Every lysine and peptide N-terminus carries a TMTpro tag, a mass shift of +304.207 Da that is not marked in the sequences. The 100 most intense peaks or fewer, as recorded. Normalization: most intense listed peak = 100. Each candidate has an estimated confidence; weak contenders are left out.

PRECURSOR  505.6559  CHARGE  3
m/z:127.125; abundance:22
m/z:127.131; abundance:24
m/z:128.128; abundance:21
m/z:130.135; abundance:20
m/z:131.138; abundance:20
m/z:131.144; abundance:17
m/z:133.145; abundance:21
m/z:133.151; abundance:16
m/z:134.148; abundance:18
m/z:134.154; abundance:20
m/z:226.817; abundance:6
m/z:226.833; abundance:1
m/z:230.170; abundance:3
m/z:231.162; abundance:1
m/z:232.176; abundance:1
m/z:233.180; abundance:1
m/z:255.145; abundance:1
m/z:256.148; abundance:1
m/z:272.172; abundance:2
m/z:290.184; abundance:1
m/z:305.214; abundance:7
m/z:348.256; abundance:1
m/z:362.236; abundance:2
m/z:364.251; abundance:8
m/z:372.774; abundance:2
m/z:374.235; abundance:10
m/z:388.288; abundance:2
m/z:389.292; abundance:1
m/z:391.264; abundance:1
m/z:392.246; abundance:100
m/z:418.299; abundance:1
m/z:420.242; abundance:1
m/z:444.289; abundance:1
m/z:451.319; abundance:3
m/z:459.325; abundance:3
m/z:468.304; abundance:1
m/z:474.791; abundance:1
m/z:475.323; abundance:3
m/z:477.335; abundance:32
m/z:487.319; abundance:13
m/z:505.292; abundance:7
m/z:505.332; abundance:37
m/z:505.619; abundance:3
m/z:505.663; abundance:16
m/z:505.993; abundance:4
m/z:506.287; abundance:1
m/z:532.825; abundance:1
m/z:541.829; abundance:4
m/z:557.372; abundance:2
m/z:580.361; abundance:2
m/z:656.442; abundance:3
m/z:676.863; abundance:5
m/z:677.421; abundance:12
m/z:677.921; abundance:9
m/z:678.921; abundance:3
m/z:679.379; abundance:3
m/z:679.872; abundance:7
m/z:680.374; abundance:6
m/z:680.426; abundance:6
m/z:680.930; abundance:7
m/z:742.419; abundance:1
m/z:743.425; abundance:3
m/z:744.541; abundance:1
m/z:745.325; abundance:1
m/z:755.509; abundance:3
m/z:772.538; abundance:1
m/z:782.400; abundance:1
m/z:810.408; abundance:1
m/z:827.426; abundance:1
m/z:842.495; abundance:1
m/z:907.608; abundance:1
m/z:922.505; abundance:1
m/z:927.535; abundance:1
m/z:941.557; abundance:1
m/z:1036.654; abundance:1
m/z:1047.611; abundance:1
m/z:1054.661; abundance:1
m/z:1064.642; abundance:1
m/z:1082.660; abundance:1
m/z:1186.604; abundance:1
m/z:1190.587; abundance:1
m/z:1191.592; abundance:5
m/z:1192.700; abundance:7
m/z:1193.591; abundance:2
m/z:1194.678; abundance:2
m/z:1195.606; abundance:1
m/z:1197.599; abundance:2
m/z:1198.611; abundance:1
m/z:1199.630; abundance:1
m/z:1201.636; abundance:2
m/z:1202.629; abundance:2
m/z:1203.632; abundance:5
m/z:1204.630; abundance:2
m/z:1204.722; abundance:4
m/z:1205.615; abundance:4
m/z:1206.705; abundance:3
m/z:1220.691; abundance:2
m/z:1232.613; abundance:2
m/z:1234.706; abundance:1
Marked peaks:
| m/z | ion |
|---|---|
| 451.32 | y1 +K |
| 580.36 | y2 +E |
| 743.43 | y3 +Y |
| 842.50 | y4 +V |
| 941.56 | y5 +V |
| 231.16 | b1^2+ +R |
| 772.54 | b4 +LVV |
| 468.30 | b5^2+ +Y |
| 1064.64 | b6 +E |
| 532.83 | b6^2+ |
| 557.37 | b2-NH3 |
| 656.44 | b3-NH3 |
| 755.51 | b4-NH3 |
| 1047.61 | b6-NH3 |
| 744.54 | a4 |
| 305.21 | whole tag |
| 127.13 | reporter ion |
| 127.13 | reporter ion |
| 128.13 | reporter ion |
| 130.14 | reporter ion |
| 131.14 | reporter ion |
| 131.14 | reporter ion |
| 133.15 | reporter ion |
| 133.15 | reporter ion |
| 134.15 | reporter ion |
| 134.15 | reporter ion |
ID: RLVVYEK (confidence 90%)
Matched intensity: 37%; Bonds covered: 6 of 6; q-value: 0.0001

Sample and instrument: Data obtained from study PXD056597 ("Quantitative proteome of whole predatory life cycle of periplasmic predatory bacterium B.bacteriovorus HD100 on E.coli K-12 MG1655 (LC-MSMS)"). Sample: Bdellovibrio bacteriovorus HD100. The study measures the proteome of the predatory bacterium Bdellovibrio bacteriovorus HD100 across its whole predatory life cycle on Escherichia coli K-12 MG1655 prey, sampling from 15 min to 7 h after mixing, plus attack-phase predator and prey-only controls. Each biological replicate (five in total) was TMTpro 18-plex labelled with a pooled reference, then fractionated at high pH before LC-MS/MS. For digestion, trypsin was used. The mass spectrometer used for acquisition was Orbitrap Fusion Lumos.